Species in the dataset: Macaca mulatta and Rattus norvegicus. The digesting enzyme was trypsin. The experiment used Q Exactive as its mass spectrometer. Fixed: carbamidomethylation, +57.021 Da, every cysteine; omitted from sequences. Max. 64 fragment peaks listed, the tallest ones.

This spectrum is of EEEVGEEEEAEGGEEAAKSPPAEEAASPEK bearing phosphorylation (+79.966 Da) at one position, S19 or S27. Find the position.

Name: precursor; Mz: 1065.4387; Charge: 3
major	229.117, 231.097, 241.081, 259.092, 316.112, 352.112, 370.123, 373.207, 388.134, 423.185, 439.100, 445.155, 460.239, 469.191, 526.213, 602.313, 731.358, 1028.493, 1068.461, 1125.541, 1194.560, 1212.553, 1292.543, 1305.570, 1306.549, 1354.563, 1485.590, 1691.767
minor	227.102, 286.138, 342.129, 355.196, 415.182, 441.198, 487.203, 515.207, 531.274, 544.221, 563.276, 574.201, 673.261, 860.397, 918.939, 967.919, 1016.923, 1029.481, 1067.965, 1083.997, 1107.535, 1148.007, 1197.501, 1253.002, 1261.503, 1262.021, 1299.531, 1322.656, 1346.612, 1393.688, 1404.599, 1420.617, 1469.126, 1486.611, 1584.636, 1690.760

The modification is placed on S19, which gives EEEVGEEEEAEGGEEAAKS(+79.97)PPAEEAASPEK. Ion evidence (y4 at 460.239, y10 at 1028.493 and y11 at 1125.541) fits S19, not S27.

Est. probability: 99%
Annotated peaks: int. PE = 227.102 | int. EV = 229.117 | a2 = 231.097 | b2-H2O = 241.081 | b2 = 259.092 | int. EVG = 286.138 | int. GEE = 316.112 | y3-H2O = 355.196 | b3-H2O = 370.123 | y3 = 373.207 | b3 = 388.134 | int. EEVG = 415.182 | int. GEEE = 445.155 | y4 = 460.239 | b4-H2O = 469.191 | b4 = 487.203 | b5-H2O = 526.213 | y5 = 531.274 | b5 = 544.221 | y11^2 = 563.276 | y6 = 602.313 | b6 = 673.261 | y7 = 731.358 | y8 = 860.397 | y19-H3PO4^2 = 918.939 | y19^2 = 967.919 | y10 = 1028.493 | y21^2 = 1067.965 | y21^2 13C = 1068.461 | y11-H2O = 1107.535 | y11 = 1125.541 | y23-H3PO4^2 = 1148.007 | y12-H3PO4 = 1194.560 | y24-H3PO4^2 = 1212.553 | y24-NH3^2 = 1253.002 | y24^2 = 1261.503 | y12 = 1292.543 | y26-H3PO4^2 = 1305.570 | y13-H3PO4 = 1322.656 | y26^2 = 1354.563 | y14-H3PO4 = 1393.688 | y13 = 1420.617 | y16 = 1691.767